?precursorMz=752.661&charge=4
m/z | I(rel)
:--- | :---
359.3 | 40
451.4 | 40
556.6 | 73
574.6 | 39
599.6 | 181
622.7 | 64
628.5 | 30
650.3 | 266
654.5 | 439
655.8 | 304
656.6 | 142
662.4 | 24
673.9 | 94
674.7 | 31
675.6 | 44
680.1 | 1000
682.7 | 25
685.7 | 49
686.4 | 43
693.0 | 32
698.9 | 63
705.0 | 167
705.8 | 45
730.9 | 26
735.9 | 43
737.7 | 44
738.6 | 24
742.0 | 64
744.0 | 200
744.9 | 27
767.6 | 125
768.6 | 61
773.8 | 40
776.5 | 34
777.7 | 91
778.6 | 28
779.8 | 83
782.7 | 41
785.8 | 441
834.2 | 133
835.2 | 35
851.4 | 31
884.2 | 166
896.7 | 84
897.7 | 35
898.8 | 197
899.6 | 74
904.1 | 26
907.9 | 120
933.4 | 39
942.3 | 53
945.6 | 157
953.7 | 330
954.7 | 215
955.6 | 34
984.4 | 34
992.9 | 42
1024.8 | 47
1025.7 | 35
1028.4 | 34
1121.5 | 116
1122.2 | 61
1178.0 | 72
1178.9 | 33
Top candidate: K(tmtpro)TFSHELSDFGLESTAGEIPVVAIR, likely; else (tmtpro)-KTFSHELSDFGLESTAGEIPVVAIR, unlikely
Too few site-determining ions to place the modification firmly.
Protein match: Protein disulfide-isomerase A3 (PDIA3, P30101); Position in protein: 305-329; Precursor neutral mass: 3006.615 Da
Peak identities under the best match: [(359.3, "y3+"), (599.6, "b13+++"), (654.5, "y6+"), (705.0, "b17+++"), (767.6, "y7+"), (777.7, "b11++"), (785.8, "b19+++"), (834.2, "b12++"), (884.2, "b22+++"), (896.7, "y8+"), (897.7, "y8+ isotope"), (898.8, "b13++"), (907.9, "b23+++"), (945.6, "b24+++"), (953.7, "y9+"), (954.7, "y9+ isotope"), (1024.8, "y10+"), (1025.7, "y10+ isotope"), (1121.5, "b18++")]

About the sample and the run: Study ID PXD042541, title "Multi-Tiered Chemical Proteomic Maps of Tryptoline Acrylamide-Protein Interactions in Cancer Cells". The specimen is from Homo sapiens. Sample conditions: strain: Ramos; material: cells. The protease here was trypsin. Fragmentation mode: CID. Fragment tolerance: 0.5 m/z.